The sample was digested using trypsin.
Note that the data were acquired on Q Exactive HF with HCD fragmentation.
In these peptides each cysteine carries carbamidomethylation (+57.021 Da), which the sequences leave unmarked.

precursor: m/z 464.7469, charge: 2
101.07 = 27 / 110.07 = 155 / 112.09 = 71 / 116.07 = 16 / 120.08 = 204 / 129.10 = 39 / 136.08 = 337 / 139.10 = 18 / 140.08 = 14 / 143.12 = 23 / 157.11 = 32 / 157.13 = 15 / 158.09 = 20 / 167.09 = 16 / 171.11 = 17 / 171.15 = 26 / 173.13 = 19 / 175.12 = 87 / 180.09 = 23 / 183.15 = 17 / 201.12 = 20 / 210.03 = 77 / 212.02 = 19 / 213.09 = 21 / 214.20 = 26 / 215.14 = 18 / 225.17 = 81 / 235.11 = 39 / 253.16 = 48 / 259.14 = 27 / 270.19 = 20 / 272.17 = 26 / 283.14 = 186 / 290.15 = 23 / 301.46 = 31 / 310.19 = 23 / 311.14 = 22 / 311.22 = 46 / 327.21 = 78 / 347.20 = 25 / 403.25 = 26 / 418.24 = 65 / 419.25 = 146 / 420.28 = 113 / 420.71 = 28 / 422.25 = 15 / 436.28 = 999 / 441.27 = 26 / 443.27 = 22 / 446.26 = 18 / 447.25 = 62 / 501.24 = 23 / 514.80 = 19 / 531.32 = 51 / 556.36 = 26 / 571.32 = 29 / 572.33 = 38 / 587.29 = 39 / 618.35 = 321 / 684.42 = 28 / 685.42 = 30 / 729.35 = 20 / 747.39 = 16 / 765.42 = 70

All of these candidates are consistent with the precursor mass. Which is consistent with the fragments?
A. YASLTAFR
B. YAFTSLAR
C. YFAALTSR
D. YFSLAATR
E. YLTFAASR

YFSLAATR, labeled D.

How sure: high
Annotated peaks:
* 112.09 = immonium R-NH3
* 120.08 = immonium F
* 136.08 = immonium Y
* 157.11 = y1-H2O
* 158.09 = y1-NH3
* 175.12 = y1
* 259.14 = y2-NH3
* 283.14 = a2
* 311.14 = b2
* 347.20 = y3
* 418.24 = y4
* 531.32 = y5
* 618.35 = y6
* 765.42 = y7